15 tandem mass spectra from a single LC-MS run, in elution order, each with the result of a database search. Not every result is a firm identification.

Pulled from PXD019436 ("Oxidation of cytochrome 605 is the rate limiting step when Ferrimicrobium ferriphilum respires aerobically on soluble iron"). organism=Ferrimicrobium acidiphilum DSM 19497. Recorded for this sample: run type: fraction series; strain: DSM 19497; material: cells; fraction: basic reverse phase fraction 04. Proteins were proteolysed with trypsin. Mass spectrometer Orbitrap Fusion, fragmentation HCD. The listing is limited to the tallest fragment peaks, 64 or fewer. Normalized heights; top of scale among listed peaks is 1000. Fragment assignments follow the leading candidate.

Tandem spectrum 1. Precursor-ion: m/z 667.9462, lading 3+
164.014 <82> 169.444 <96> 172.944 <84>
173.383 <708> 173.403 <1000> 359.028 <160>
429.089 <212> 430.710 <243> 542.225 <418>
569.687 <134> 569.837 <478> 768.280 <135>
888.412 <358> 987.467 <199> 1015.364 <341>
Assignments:
* 542.225 = y5
* 1015.364 = y9
* 888.412 = b7
* 987.467 = b8 +V
* 768.280 = y7-NH3
Possible peptides:
1. VTIHC(+57.02)NYVDDQDPSSHD (low, 60%)

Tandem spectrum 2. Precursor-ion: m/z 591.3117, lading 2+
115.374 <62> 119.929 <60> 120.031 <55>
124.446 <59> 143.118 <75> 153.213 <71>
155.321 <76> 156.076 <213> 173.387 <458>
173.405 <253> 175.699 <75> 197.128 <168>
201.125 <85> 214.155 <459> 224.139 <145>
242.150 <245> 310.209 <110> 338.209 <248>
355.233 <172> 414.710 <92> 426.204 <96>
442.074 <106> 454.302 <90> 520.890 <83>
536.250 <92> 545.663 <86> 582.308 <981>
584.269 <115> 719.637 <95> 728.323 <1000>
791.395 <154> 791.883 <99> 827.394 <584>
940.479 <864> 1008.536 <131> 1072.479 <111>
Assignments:
* 156.076 = y1 +H
* 584.269 = y5
* 728.323 = y7 +GS
* 827.394 = y8 +V
* 940.479 = y9 +L
* 242.150 = b2 +QI
* 355.233 = b3 +L
* 454.302 = b4 +V
* 224.139 = b2-H2O
* 338.209 = b3-NH3
* 1008.536 = b10-H2O
* 214.155 = a2
* 582.308 = precursor-H2O++
Possible peptides:
1. QILVGSEAEVH (very high, 99%)
Modified residues: none | Chemical formula: C51H84N14O18 | Cleavages seen: 5 of 10 | From protein: Uncharacterized protein (FEAC_13880, A0A0D8FUV0) | Position in protein: 102-112

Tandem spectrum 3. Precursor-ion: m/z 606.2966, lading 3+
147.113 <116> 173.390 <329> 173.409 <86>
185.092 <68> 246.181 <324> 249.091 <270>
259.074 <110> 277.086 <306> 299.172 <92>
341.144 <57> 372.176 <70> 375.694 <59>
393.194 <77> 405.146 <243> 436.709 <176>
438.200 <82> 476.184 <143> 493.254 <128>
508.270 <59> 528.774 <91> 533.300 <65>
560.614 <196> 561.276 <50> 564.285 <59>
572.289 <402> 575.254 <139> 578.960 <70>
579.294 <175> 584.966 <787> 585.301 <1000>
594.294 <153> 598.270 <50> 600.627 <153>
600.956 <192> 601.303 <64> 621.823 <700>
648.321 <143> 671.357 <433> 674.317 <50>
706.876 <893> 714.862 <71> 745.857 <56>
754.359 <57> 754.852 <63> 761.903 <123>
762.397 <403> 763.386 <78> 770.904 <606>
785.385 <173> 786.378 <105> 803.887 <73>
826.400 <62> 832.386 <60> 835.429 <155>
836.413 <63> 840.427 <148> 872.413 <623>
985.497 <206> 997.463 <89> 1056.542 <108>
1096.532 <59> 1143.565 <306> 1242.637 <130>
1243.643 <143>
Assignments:
* 147.113 = y1 +K
* 246.181 = y2 +V
* 533.300 = y5 +ASE
* 648.321 = y6 +D
* 785.385 = y7 +H
* 393.194 = y7++
* 872.413 = y8 +S
* 436.709 = y8++
* 985.497 = y9 +I
* 493.254 = y9++
* 1056.542 = y10 +A
* 528.774 = y10++
* 1143.565 = y11 +S
* 572.289 = y11++
* 1242.637 = y12 +V
* 621.823 = y12++
* 671.357 = y13++ +V
* 706.876 = y14++ +A
* 770.904 = y15++ +Q
* 835.429 = y16++ +E
* 277.086 = b2 +M(+15.99)E
* 405.146 = b3 +Q
* 476.184 = b4 +A
* 575.254 = b5 +V
* 674.317 = b6 +V
* 832.386 = b8 +SA
* 761.903 = y15-H2O++
* 762.397 = y15-NH3++
* 259.074 = b2-H2O
* 249.091 = a2
* 584.966 = precursor-CH4SO+++
* 600.627 = precursor-NH3+++
* 299.172 = int. QAV
* 585.301 = precursor-CH4SO+++ iso1
* 600.956 = precursor-NH3+++ iso1
* 1243.643 = y12 iso1
Possible peptides:
1. M(+15.99)EQAVVSAISHDASEVK (very high, 99%)
Modified residues: oxidation on M1 | Chemical formula: C75H125N21O29S | Cleavages seen: 14 of 16 | From protein: Aspartokinase (ask, A0A0D8FUD5) | Position in protein: 235-251

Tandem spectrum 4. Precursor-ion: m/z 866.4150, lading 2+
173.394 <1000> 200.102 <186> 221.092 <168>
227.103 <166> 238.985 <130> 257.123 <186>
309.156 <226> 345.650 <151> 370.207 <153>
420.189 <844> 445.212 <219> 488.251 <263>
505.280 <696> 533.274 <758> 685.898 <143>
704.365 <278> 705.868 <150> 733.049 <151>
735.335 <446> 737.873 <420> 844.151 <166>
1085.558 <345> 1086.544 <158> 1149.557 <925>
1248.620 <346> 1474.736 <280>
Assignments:
* 704.365 = y6
* 1149.557 = y10
* 1474.736 = y13 +PEV
* 737.873 = y13++
* 705.868 = y13-CH4SO++
Possible peptides:
1. AADPEVGQM(+15.99)ISEAIER (high, 90%)
Modified residues: oxidation on M9 | Chemical formula: C71H118N20O28S | Cleavages seen: 3 of 15 | From protein: Chaperonin GroEL (groL2, A0A0D8FWT3) | Position in protein: 151-166

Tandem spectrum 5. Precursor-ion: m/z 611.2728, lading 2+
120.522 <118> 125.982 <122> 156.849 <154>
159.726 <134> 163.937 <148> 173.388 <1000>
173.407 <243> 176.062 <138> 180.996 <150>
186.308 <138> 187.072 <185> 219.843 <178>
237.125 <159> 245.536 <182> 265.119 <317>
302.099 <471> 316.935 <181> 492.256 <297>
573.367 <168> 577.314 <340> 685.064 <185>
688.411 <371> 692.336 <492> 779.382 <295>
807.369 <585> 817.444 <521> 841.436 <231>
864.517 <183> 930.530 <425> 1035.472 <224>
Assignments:
* 577.314 = y4
* 692.336 = y5 +D
* 807.369 = y6 +D
* 1035.472 = y8 +DL
* 187.072 = b2 +AD
* 302.099 = b3 +D
Possible peptides:
1. ADDLDDAIW(+31.99)R (high, 85%)
Modified residues: dioxidation on W9 | Chemical formula: C51H76N14O21 | Cleavages seen: 5 of 9 | From protein: L-glutamate gamma-semialdehyde dehydrogenase (rocA2, A0A0D8FUP3) | Position in protein: 885-894

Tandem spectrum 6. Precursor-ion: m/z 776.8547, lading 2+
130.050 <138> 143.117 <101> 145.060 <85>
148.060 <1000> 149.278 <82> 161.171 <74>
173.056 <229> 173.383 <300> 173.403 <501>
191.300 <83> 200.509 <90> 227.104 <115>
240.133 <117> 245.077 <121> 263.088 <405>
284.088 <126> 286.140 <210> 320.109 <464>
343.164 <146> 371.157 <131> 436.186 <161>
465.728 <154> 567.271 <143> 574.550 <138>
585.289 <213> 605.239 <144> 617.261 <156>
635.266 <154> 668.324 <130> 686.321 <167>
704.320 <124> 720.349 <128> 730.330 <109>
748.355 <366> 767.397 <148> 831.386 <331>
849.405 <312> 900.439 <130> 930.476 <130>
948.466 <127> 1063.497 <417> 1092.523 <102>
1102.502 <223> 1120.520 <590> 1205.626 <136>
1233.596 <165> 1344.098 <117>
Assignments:
* 148.060 = y1 +E
* 263.088 = y2 +D
* 320.109 = y3 +G
* 605.239 = y6 +DGI
* 704.320 = y7 +V
* 635.266 = b6
* 748.355 = b7 +I
* 849.405 = b8 +T
* 948.466 = b9 +V
* 1063.497 = b10 +D
* 1120.520 = b11 +G
* 1233.596 = b12 +I
* 130.050 = y1-H2O
* 245.077 = y2-H2O
* 900.439 = y9-H2O
* 617.261 = b6-H2O
* 730.330 = b7-H2O
* 831.386 = b8-H2O
* 1102.502 = b11-H2O
* 1092.523 = a11
* 145.060 = int. GS
* 173.056 = int. DG
* 227.104 = int. PE
* 286.140 = int. DGI
* 343.164 = int. DGIG
* 371.157 = int. PEGS
* 585.289 = int. PEGSTI
Possible peptides:
1. YPEGSTITVDGIGDE (high, 95%)
Modified residues: none | Chemical formula: C66H101N15O28 | Cleavages seen: 9 of 14 | From protein: Chaperone protein ClpB (clpB, A0A0D8FVV8) | Position in protein: 808-822

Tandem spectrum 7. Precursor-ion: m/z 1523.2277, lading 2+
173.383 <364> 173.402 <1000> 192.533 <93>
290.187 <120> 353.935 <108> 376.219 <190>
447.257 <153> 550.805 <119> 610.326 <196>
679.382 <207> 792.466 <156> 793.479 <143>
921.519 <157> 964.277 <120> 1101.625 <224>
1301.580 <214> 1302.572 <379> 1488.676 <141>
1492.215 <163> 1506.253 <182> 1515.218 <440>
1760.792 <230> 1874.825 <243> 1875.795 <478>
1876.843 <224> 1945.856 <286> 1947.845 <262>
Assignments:
* 376.219 = y4
* 447.257 = y5 +A
* 610.326 = y6 +Y
* 1302.572 = y12
* 1488.676 = y14 +SV
* 1760.792 = y17 +GNT
* 1874.825 = y18 +N
* 1945.856 = y19 +A
* 679.382 = b7-NH3
* 792.466 = b8-NH3
Possible peptides:
1. GLALNLNLQYANGNTSVTQ(+0.98)EM(+15.99)DAYASAAK (moderate, 70%)
2. GLALNLNLQYANGN(+0.98)TSVTQEM(+15.99)DAYASAAK (very low, 5%)

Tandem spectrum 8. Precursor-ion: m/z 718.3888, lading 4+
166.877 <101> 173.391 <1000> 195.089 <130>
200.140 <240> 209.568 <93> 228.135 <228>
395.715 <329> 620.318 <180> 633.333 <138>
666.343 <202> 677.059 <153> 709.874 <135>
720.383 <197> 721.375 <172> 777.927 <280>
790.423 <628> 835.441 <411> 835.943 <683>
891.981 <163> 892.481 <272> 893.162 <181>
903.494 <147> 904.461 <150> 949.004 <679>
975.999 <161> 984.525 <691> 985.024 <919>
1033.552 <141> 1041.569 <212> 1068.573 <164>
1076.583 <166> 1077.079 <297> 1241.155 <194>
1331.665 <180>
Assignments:
* 777.927 = y12++
* 835.441 = y13++ +D
* 891.981 = y14++ +L
* 949.004 = y15++ +N
* 984.525 = y16++ +A
* 1076.583 = y18++ +AL
* 195.089 = b2 +GH
* 620.318 = b7
* 790.423 = b9 +VA
* 395.715 = b9++
* 200.140 = int. NL-CO
* 228.135 = int. NL
* 835.943 = y13++ iso1
* 892.481 = y14++ iso1
* 985.024 = y16++ iso1
* 1077.079 = y18++ iso1
Possible peptides:
1. GHPVSAAVALANLDIFERDQLLEHVR (high, 90%)
Modified residues: none | Chemical formula: C127H204N38O38 | Cleavages seen: 9 of 25 | From protein: L-lysine--8-amino-7-oxononanoate transaminase (bioK1, A0A0D8FYE0) | Position in protein: 320-345

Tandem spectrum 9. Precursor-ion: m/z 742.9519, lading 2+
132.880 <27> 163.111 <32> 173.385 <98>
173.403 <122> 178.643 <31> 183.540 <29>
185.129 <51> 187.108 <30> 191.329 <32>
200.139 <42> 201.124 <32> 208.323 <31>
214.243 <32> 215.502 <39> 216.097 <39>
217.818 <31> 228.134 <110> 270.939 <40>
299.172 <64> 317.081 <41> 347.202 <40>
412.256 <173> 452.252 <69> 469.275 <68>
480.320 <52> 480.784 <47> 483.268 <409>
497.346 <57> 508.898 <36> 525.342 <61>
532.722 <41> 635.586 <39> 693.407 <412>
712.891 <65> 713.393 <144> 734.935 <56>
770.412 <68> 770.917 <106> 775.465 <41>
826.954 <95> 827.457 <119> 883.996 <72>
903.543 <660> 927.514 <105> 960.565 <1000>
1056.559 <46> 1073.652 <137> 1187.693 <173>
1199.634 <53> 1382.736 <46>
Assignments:
* 483.268 = y5
* 693.407 = y7 +PL
* 903.543 = y9 +PL
* 960.565 = y10 +G
* 480.784 = y10++
* 1073.652 = y11 +L
* 1187.693 = y12 +N
* 185.129 = b2 +LA
* 412.256 = b4 +IN
* 525.342 = b5 +L
* 497.346 = a5
* 200.139 = int. IN-CO
* 228.134 = int. IN
* 299.172 = int. AIN
Possible peptides:
1. LAINLGPLPLPPGGR (very high, 99%)
Modified residues: none | Chemical formula: C69H117N19O17 | Cleavages seen: 7 of 14 | From protein: Uncharacterized protein (FEAC_01460, A0A0D8FYK0) | Position in protein: 75-89

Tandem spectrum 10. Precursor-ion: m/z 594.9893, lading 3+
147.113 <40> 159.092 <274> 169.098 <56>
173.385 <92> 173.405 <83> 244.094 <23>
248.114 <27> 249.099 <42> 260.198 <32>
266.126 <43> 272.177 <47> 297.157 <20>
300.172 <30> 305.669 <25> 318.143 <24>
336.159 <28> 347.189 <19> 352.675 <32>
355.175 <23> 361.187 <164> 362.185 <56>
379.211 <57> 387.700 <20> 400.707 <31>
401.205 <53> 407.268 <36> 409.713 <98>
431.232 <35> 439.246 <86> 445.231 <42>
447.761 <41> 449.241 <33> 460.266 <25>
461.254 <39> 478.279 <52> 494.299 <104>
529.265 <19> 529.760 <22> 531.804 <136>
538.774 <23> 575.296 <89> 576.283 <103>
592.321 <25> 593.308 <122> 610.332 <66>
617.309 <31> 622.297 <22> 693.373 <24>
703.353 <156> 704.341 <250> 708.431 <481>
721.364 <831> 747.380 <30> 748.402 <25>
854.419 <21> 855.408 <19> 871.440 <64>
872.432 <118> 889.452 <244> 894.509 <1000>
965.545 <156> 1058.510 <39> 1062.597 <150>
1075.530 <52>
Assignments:
* 147.113 = y1 +K
* 260.198 = y2 +L
* 407.268 = y3 +F
* 494.299 = y4 +S
* 708.431 = y6 +IT
* 894.509 = y7 +W
* 447.761 = y7++
* 965.545 = y8 +A
* 1062.597 = y9 +P
* 531.804 = y9++
* 266.126 = b2 +QH
* 379.211 = b3 +L
* 478.279 = b4 +V
* 593.308 = b5 +D
* 297.157 = b5++
* 721.364 = b6 +Q
* 361.187 = b6++
* 409.713 = b7++ +P
* 889.452 = b8 +A
* 445.231 = b8++
* 1075.530 = b9 +W
* 439.246 = y7-NH3++
* 248.114 = b2-H2O
* 249.099 = b2-NH3
* 362.185 = b3-NH3
* 460.266 = b4-H2O
* 461.254 = b4-NH3
* 575.296 = b5-H2O
* 576.283 = b5-NH3
* 703.353 = b6-H2O
* 704.341 = b6-NH3
* 352.675 = b6-NH3++
* 400.707 = b7-H2O++
* 401.205 = b7-NH3++
* 871.440 = b8-H2O
* 872.432 = b8-NH3
* 1058.510 = b9-NH3
* 529.265 = b9-H2O++
* 529.760 = b9-NH3++
* 693.373 = a6
* 169.098 = int. PA
* 244.094 = int. DQ
* 272.177 = int. WI-CO
* 300.172 = int. WI
* 336.159 = int. TSF
* 355.175 = int. PAW
* 449.241 = int. ITSF
* 159.092 = imm. W
Possible peptides:
1. QHLVDQPAWITSFLK (very high, 99%)
Modified residues: none | Chemical formula: C84H127N21O22 | Cleavages seen: 12 of 14 | From protein: Periplasmic oligopeptide-binding protein (oppA, A0A0D8FXN5) | Position in protein: 376-390

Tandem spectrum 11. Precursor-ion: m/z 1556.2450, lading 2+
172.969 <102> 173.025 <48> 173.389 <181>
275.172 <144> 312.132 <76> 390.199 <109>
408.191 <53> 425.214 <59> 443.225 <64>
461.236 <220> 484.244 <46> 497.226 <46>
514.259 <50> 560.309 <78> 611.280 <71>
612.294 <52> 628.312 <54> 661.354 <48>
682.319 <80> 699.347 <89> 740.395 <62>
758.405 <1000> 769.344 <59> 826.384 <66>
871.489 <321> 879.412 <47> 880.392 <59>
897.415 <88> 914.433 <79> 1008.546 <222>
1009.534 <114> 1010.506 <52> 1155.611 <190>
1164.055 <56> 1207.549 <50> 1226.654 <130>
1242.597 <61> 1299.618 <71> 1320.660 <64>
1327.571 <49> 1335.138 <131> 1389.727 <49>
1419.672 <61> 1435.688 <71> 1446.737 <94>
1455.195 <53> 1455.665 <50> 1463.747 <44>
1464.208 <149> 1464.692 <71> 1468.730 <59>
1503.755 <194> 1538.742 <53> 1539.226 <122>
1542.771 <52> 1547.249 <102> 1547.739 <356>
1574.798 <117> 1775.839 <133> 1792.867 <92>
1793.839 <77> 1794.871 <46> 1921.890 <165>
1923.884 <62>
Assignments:
* 275.172 = y3 +AGK
* 390.199 = y4 +D
* 461.236 = y5 +A
* 560.309 = y6 +V
* 661.354 = y7 +T
* 758.405 = y8 +P
* 871.489 = y9 +L
* 1008.546 = y10 +H
* 1155.611 = y11 +F
* 1226.654 = y12 +A
* 1389.727 = y13 +Y
* 1446.737 = y14 +G
* 1503.755 = y15 +G
* 1574.798 = y16 +A
* 1792.867 = y17 +W(+31.99)
* 1242.597 = y24++
* 1299.618 = y25++ +N
* 1335.138 = y26++ +A
* 443.225 = b5
* 514.259 = b6 +A
* 699.347 = b8 +NA
* 914.433 = b11 +SGA
* 740.395 = y8-H2O
* 1775.839 = y17-NH3
* 1455.195 = y29-NH3++
* 312.132 = b4-H2O
* 425.214 = b5-H2O
* 611.280 = b7-NH3
* 682.319 = b8-NH3
* 769.344 = b9-NH3
* 897.415 = b11-NH3
* 1547.249 = precursor-H2O++
* 1547.739 = precursor-NH3++
* 484.244 = int. PTVAD
Possible peptides:
1. ANGSIANASGALYEW(+31.99)AGGYAFHLPTVADAGK (high, 90%)
Modified residues: dioxidation on W15 | Chemical formula: C139H203N37O45 | Cleavages seen: 20 of 30 | From protein: Uncharacterized protein (FEAC_09450, A0A0D8FVC6) | Position in protein: 639-669

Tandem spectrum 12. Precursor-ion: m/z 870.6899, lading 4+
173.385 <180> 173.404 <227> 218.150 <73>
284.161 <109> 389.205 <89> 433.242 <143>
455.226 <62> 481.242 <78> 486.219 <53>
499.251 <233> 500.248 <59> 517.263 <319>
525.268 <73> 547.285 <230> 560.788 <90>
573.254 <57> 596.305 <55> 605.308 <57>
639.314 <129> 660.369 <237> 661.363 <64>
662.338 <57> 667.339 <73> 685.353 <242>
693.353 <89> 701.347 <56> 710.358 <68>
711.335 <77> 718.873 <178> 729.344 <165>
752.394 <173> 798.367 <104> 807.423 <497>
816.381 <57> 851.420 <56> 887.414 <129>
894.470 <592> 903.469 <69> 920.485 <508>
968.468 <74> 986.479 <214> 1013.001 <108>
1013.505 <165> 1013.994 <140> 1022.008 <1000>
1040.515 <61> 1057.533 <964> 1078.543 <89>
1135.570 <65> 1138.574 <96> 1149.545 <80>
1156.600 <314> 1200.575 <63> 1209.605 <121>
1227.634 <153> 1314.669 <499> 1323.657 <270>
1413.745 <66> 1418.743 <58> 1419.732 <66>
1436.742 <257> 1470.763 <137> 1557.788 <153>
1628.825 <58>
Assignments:
* 218.150 = y2 +AK
* 433.242 = y4 +SQ
* 547.285 = y5 +N
* 660.369 = y6 +L
* 894.470 = y8 +SF
* 1057.533 = y9 +Y
* 1156.600 = y10 +V
* 1227.634 = y11 +A
* 1314.669 = y12 +S
* 1413.745 = y13 +V
* 1470.763 = y14 +G
* 1557.788 = y15 +S
* 1628.825 = y16 +A
* 1022.008 = y20++
* 1078.543 = y21++ +L
* 1135.570 = y22++ +N
* 389.205 = b4
* 517.263 = b5 +Q
* 685.353 = b7 +PA
* 1138.574 = b12
* 1209.605 = b13 +A
* 1323.657 = b14 +N
* 1436.742 = b15 +L
* 1040.515 = y9-NH3
* 1013.001 = y20-H2O++
* 284.161 = b3-H2O
* 499.251 = b5-H2O
* 596.305 = b6-H2O
* 667.339 = b7-H2O
* 851.420 = b9-H2O
* 455.226 = int. PTAAN
* 486.219 = int. PDTTA
* 525.268 = int. PSPTAA
* 573.254 = int. PDTTAS
* 1013.505 = y20-H2O++ iso1
Possible peptides:
1. TSLSQPAPSPTAANLPDTTASGVSAVYSFLNSQAK at M+1 (very high, 99%)
Modified residues: none | Chemical formula: C151H240N40O54 | Cleavages seen: 20 of 34 | From protein: Bacterial extracellular solute-binding protein (FEAC_09250, A0A0D8FVB3) | Position in protein: 200-234

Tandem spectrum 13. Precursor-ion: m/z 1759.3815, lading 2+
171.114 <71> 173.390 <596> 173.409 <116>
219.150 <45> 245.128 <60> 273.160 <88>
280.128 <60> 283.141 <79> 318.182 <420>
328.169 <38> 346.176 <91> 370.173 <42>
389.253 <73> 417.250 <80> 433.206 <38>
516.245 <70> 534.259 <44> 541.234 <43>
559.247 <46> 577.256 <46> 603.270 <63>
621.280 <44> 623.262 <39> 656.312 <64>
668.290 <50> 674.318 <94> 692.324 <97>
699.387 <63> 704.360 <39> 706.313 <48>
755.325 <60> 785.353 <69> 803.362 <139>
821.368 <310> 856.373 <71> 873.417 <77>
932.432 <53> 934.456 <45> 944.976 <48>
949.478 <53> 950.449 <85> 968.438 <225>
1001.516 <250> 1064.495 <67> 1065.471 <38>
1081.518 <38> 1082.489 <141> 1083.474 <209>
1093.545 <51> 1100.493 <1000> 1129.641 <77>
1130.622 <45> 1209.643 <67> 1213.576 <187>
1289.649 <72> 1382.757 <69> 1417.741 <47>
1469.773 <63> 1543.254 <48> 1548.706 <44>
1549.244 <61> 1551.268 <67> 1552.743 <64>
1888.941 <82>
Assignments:
* 280.128 = y2 +FN
* 668.290 = y6
* 755.325 = y7 +S
* 856.373 = y8 +T
* 1100.493 = y10 +PF
* 1213.576 = y11 +L
* 1551.268 = y29++
* 171.114 = b2 +AV
* 318.182 = b3 +F
* 417.250 = b4 +V
* 699.387 = b7 +PNA
* 949.478 = b9 +SY
* 1093.545 = b11 +SG
* 1289.649 = b13 +PV
* 1417.741 = b14 +K
* 1209.643 = b23++
* 1082.489 = y10-H2O
* 1083.474 = y10-NH3
* 389.253 = a4
* 245.128 = int. PF
* 283.141 = int. PNA
* 328.169 = int. PFT-H2O
* 346.176 = int. PFT
* 370.173 = int. PNAS
* 534.259 = int. PFTST
Possible peptides:
1. AVFVPNASYSGPVKPSLSQFVELPFTSTSAEFN (high, 90%)
Modified residues: none | Chemical formula: C163H241N37O50 | Cleavages seen: 14 of 32 | From protein: Periplasmic oligopeptide-binding protein (oppA, A0A0D8FXN5) | Position in protein: 278-310

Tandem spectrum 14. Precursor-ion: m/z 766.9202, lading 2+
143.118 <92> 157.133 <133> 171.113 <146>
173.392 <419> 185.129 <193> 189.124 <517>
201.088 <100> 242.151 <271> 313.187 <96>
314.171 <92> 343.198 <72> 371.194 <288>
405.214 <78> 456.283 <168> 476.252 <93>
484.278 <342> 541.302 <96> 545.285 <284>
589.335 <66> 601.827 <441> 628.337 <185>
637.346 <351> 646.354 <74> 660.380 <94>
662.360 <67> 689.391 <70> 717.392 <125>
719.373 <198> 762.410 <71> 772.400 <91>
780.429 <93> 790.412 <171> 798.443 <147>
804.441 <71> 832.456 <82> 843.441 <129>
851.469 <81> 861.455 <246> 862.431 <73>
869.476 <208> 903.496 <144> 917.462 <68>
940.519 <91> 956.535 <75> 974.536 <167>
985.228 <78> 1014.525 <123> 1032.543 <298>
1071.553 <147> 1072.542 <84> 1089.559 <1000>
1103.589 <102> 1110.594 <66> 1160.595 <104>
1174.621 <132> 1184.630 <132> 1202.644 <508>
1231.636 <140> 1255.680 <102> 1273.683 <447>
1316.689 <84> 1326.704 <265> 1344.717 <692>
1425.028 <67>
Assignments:
* 189.124 = y2 +LG
* 171.113 = b2 +GL
* 242.151 = b3 +A
* 371.194 = b4 +E
* 484.278 = b5 +L
* 541.302 = b6 +G
* 628.337 = b7 +S
* 798.443 = b9 +GL
* 869.476 = b10 +A
* 1032.543 = b11 +Y
* 1089.559 = b12 +G
* 1202.644 = b13 +L
* 1273.683 = b14 +A
* 1344.717 = b15 +A
* 313.187 = y4-H2O
* 974.536 = y11-H2O
* 780.429 = b9-H2O
* 851.469 = b10-H2O
* 1014.525 = b11-H2O
* 1071.553 = b12-H2O
* 1184.630 = b13-H2O
* 1255.680 = b14-H2O
* 1326.704 = b15-H2O
* 143.118 = a2
* 343.198 = a4
* 456.283 = a5
* 157.133 = int. LA-CO
* 185.129 = int. LA
* 201.088 = int. AE
* 314.171 = int. LAE
* 405.214 = int. GLAY
Possible peptides:
1. GLAELGSGLAYGLAALG (very high, 99%)
Modified residues: none | Chemical formula: C69H113N17O22 | Cleavages seen: 13 of 16 | From protein: ATP synthase subunit c (atpE, A0A0D8FYN3) | Position in protein: 20-36

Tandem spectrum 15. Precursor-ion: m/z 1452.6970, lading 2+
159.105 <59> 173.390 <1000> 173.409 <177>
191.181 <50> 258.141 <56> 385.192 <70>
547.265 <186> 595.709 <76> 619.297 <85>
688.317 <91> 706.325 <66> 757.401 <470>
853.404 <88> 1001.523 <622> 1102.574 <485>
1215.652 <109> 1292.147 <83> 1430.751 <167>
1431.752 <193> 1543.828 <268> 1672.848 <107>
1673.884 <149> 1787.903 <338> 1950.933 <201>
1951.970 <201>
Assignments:
* 547.265 = y4
* 757.401 = y6 +PI
* 1001.523 = y8 +PF
* 1102.574 = y9 +T
* 1215.652 = y10 +I
* 1430.751 = y12 +SQ
* 1543.828 = y13 +L
* 1672.848 = y14 +E
* 1787.903 = y15 +N(+0.98)
* 1292.147 = y21++
* 706.325 = b6
* 853.404 = b7 +F
* 688.317 = b6-H2O
* 1431.752 = y12 iso1
Possible peptides:
1. AYSPTWFTYN(+0.98)ELSQITPFPIAWDR (high, 85%)
Modified residues: deamidation on N10 | Chemical formula: C139H190N30O39 | Cleavages seen: 12 of 23 | From protein: Bacterial extracellular solute-binding protein (FEAC_09250, A0A0D8FVB3) | Position in protein: 176-199